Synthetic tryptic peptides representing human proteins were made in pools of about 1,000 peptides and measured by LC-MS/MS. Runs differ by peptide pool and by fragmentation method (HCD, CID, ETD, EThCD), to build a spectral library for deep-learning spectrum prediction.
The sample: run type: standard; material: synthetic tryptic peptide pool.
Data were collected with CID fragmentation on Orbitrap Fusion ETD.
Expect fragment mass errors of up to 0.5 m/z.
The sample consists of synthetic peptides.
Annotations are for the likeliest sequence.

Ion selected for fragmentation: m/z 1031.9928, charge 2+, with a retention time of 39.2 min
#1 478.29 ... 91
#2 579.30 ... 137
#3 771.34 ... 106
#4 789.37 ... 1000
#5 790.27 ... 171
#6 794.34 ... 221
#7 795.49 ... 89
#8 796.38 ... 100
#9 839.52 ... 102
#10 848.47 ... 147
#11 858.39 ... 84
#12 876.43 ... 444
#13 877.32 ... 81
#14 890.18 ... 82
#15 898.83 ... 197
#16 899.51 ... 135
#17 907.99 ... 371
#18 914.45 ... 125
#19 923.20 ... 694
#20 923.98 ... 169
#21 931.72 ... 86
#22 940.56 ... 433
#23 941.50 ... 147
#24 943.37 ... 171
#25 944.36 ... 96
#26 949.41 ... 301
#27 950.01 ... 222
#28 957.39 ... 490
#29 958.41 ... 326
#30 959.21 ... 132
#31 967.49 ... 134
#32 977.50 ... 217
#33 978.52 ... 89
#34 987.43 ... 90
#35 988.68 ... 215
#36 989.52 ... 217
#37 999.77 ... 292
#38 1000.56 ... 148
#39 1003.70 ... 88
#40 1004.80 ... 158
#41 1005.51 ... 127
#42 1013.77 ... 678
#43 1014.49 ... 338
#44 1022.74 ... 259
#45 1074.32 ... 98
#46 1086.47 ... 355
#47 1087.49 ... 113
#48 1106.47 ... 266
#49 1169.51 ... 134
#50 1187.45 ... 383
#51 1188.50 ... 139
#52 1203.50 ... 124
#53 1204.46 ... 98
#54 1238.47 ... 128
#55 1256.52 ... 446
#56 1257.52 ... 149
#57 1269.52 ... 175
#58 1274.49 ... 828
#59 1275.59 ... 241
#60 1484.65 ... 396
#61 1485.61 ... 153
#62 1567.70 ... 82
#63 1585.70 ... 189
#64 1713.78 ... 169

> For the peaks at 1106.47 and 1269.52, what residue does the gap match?
Gap of 163.05 observed, consistent with residue mass 163.06 for tyrosine (Y).

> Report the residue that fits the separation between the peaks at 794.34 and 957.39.
Between the peaks lies a gap of 163.05, matching tyrosine (Y), for which the residue mass is 163.06.

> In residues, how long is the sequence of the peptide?
The peptide has 18 residues.

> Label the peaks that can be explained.
y4 (478.29), y5 (579.30), y7-H2O (771.34), y7 (789.37), y7 M+1 (790.27), b7 (794.34), b7 M+1 (795.49), y8-H2O (858.39), y8 (876.43), y8 M+1 (877.32), b16++ (907.99), b8 (957.39), b8 M+1 (958.41), y9 (977.50), y9 M+1 (978.52), b9 (1086.47), b9 M+1 (1087.49), y10 (1106.47), b10-H2O (1169.51), b10 (1187.45), b10 M+1 (1188.50), b11-H2O (1256.52), y11 (1269.52), b11 (1274.49), b11 M+1 (1275.59), b13 (1484.65), b13 M+1 (1485.61), b14-H2O (1567.70), b14 (1585.70), b15 (1713.78)

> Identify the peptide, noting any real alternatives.
ANLHMNLYETSPLTQTTE (near certain, 99%)

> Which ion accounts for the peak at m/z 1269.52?
m/z 1269.52: y11, the last 11 residues (YETSPLTQTTE), charge 1+.

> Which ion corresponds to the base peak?
The ion at m/z 789.37 is y7, corresponding to the last 7 residues (PLTQTTE), charge 1+.

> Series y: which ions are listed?
y4, y5, y7, y8, y9, y10 and y11.